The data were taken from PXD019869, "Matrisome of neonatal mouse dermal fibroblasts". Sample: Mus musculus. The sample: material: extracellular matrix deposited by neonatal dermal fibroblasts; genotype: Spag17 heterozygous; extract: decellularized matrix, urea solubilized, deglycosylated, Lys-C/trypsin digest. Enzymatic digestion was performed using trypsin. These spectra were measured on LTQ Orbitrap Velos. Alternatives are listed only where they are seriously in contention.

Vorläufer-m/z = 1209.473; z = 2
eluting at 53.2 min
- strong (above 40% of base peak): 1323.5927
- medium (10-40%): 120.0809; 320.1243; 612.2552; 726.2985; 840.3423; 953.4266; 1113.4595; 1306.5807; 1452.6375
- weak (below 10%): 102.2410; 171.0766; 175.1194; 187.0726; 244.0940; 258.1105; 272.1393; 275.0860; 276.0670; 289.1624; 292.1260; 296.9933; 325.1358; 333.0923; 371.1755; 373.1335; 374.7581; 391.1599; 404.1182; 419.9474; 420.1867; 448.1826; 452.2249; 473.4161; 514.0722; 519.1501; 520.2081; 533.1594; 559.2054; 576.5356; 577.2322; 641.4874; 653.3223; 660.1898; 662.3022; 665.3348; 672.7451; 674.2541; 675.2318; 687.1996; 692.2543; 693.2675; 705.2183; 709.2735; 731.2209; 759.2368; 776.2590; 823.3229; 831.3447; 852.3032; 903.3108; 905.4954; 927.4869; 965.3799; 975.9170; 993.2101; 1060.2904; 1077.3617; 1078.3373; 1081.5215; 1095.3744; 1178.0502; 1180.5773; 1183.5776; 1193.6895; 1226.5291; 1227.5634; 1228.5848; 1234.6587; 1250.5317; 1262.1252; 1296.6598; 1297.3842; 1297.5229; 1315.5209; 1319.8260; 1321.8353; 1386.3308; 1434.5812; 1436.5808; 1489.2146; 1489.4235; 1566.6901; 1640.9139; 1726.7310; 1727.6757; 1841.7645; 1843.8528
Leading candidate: DGFAGEDC(cam)NEPLC(cam)LNNC(cam)YNR (very strong)
PTMs: carbamidomethylation on C8, carbamidomethylation on C13 and carbamidomethylation on C17
Elemental formula: C97H144N30O37S3
Calculated mass: 2416.9471 Da
Share of listed intensity explained: 74%
From protein: Tenascin (Tnc, Q80YX1)
Location: 272-291
Organism: Mus musculus
Measured neutral mass: 2416.931 Da
Order not shown by the fragments: D1-F3
Matched peaks: {"imm. F": 120.08, "y1": 175.12, "internal-GE": 187.07, "internal-NE": 244.09, "internal-AGE": 258.11, "y2-NH3": 272.14, "internal-DC(cam)": 276.07, "y2": 289.16, "a3": 292.13, "b3": 320.12, "internal-PLC(cam)": 371.18, "internal-AGED": 373.13, "b4": 391.16, "a5": 420.19, "b5": 448.18, "y3": 452.22, "internal-EDC(cam)N": 519.15, "b6": 577.23, "y4": 612.26, "y10(2+)": 662.30, "b7": 692.25, "y5-NH3": 709.27, "y5": 726.30, "y6-NH3": 823.32, "y6": 840.34, "y7": 953.43, "b10-H2O": 1077.36, "b10-NH3": 1078.34, "b10": 1095.37, "y8": 1113.46, "y9": 1226.53, "y10-NH3": 1306.58, "y10": 1323.59, "y11": 1452.64, "y12": 1566.69, "y13": 1726.73}